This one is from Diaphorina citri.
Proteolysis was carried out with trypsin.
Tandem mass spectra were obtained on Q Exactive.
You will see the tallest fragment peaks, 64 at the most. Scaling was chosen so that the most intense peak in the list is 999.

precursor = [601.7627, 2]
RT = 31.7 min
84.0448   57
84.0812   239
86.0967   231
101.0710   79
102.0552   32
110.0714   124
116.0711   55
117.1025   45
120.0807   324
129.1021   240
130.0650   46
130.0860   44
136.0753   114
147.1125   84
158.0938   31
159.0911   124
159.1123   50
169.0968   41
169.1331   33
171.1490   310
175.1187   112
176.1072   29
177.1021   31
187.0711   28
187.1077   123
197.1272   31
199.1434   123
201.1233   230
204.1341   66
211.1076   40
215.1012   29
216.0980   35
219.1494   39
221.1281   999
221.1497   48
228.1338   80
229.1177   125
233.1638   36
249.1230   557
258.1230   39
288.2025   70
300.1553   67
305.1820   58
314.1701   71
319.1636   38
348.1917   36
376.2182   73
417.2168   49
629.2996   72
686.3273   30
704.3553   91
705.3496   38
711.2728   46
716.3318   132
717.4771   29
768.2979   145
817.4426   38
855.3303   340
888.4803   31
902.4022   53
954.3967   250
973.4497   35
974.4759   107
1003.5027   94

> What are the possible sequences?
TFVSGAC(mmts)DASAK
Probability correct: 0.99

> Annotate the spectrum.
221.1281	a(2)
249.1230	b(2)
855.3303	y(9)
120.0807	immonium F
954.3967	y(10)
129.1021	y(1)-H2O
84.0812	immonium K-NH3
201.1233	y(2)-NH3
768.2979	y(8)
187.1077	int(VS)
147.1125	y(1)
376.2182	y(4)
305.1820	y(3)
159.1123	int(VS-CO)
417.2168	b(4)-H2O
711.2728	y(7)
130.0860	y(1)-NH3
169.0968	int(VS-H2O)
348.1917	b(3)
216.0980	int(SGA)
187.0711	int(DA)
Looks chimeric with: VVDALGNTIDGK [z=2] - b(2) 199.1434, y(2) 204.1341, b(3) 314.1701, y(7) 704.3553, y(8) 817.4426, y(9) 888.4803, y(10) 1003.5027